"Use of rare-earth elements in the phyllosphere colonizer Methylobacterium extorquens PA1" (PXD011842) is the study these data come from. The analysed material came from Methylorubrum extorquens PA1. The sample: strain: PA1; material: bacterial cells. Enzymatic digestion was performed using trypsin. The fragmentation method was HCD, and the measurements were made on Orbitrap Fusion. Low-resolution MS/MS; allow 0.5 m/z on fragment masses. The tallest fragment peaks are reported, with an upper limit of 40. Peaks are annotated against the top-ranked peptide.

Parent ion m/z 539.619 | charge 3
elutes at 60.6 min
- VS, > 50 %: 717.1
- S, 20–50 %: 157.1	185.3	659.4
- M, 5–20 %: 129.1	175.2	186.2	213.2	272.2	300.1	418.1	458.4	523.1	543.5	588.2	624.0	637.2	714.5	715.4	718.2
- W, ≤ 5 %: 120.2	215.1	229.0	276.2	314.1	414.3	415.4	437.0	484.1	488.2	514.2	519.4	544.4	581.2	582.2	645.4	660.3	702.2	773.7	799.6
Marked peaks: y1 = 175.2; y4 = 543.5; y8++ = 458.4; y9++ = 523.1; y10++ = 588.2; y11++ = 624.0; y12++ = 659.4; y13++ = 717.1; y14++ = 773.7; b2 = 185.3; a2 or y1-H2O = 157.1
Proposed peptide: ALDAAMEVGTDLVRR, confident, 99%
Calculated mass: 1615.8352 Da | Share of listed intensity explained: 62%